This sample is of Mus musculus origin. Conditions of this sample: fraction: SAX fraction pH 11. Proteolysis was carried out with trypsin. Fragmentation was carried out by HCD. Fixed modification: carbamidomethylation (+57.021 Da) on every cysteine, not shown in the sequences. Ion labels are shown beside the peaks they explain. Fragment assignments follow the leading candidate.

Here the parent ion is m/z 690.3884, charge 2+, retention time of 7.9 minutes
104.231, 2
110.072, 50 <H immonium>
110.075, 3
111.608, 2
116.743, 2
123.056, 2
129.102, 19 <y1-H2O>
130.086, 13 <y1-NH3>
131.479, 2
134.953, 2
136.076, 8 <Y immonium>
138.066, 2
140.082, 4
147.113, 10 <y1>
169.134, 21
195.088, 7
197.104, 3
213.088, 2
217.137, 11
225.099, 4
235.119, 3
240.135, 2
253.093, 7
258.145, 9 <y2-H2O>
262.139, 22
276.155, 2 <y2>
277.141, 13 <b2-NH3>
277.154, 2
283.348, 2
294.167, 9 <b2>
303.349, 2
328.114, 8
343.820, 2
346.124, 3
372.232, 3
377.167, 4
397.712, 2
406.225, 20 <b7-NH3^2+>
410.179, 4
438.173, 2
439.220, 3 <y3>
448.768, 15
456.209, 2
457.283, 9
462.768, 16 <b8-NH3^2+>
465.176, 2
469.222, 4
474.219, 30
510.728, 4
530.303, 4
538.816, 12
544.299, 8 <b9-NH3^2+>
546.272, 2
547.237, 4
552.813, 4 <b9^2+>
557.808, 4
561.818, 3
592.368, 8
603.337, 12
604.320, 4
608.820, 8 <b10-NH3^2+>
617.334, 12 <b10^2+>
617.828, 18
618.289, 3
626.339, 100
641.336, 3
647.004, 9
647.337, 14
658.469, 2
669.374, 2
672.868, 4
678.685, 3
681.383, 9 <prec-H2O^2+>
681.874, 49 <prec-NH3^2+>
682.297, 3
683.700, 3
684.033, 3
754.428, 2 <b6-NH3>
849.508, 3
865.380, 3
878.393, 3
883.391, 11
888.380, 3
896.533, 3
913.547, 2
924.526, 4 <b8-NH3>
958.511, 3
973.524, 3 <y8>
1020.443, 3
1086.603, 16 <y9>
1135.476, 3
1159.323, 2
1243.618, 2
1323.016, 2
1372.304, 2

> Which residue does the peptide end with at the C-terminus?
K, that is, lysine.

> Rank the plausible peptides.
HRLARHGLYEK
Confidence: very high, 98%

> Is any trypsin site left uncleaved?
2 (after R2 and R5).

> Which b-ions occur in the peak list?
b2, b9 and b10.

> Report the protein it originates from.
Small ribosomal subunit protein eS24 (Rps24, P62849), residues 89 to 99.